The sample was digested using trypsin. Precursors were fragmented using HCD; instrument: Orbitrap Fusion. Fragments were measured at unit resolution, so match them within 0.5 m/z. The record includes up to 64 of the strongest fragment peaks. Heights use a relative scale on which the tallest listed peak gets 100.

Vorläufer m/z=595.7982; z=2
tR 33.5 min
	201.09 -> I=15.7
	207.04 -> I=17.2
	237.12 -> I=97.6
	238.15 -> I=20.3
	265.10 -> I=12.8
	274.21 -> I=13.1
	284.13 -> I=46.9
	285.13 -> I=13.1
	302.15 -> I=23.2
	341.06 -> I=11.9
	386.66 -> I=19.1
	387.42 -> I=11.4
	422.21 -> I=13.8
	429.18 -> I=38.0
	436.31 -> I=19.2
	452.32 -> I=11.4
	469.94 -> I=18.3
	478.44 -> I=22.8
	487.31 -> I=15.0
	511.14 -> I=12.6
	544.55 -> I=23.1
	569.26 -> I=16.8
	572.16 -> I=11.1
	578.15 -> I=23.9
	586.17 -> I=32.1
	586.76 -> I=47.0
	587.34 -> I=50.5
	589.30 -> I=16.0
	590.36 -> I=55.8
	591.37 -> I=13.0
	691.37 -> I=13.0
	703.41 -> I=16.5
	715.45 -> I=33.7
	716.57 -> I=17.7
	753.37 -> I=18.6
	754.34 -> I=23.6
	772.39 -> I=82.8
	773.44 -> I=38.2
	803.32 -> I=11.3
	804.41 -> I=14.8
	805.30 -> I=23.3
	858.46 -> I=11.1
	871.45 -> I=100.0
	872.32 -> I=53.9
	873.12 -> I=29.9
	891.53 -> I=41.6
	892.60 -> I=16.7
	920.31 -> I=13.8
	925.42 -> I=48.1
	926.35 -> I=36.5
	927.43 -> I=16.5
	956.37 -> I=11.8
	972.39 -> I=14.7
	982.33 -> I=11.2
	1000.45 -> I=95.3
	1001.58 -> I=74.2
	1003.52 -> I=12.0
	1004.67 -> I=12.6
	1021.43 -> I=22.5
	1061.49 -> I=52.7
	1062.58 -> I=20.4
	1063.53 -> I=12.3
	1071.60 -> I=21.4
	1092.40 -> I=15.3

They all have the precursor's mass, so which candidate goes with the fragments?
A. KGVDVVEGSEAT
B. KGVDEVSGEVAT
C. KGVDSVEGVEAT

Answer: C

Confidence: almost certain
Fragment ions:
487.31	b5
586.17	b6
715.45	b7
772.39	b8
871.45	b9
1000.45	b10
1071.60	b11
302.15	y3-H2O
569.26	b6-NH3
754.34	b8-H2O
586.76	precursor-H2O 2+
716.57	b7 M+1
773.44	b8 M+1
872.32	b9 M+1
1001.58	b10 M+1